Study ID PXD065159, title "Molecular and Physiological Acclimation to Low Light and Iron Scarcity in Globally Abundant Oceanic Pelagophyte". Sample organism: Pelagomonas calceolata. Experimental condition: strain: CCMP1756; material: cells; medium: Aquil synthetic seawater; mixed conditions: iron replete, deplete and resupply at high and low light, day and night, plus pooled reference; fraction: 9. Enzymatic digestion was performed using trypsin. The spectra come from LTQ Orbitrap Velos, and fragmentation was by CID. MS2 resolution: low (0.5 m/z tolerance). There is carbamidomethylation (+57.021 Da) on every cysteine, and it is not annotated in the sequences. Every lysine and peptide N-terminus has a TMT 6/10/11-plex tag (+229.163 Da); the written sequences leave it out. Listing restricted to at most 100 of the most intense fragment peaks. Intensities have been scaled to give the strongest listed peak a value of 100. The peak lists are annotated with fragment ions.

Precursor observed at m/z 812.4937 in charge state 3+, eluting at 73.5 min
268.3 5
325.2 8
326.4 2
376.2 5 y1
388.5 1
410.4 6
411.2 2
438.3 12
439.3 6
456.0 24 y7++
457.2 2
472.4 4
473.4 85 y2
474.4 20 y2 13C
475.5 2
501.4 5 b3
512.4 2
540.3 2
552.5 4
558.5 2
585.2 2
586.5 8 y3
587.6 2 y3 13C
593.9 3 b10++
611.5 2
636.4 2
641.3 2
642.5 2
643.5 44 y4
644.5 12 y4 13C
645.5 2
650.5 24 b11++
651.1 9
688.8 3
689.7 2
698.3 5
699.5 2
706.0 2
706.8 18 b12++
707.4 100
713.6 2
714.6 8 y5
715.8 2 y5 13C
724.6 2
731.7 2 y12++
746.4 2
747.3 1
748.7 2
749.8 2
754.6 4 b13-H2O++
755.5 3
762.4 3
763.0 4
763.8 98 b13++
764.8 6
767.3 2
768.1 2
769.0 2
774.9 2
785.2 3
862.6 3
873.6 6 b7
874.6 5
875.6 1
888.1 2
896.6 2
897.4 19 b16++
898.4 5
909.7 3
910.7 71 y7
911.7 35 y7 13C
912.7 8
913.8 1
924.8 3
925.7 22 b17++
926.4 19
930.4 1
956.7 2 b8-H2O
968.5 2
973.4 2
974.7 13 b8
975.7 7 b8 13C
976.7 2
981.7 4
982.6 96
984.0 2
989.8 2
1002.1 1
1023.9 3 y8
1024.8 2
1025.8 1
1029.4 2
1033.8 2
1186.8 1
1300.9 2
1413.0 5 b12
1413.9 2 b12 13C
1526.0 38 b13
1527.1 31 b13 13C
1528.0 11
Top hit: SAIGPFATPDLLIPVAGLPK
Estimated probability: 0.99
Modifications: only the fixed ones
Molecular formula: C110[13C]8H193N23[15N]2O29
Calculated mass: 2434.4605 Da
Mass error: -0.5 ppm
Matched intensity: 60%
Cleavages seen: 12 of 19
From protein: Acetyl-coenzyme A synthetase (PCAL00307_LOCUS9557, A0A7S4E786)
Species: Pelagomonas calceolata
Observed mass: 2434.459 Da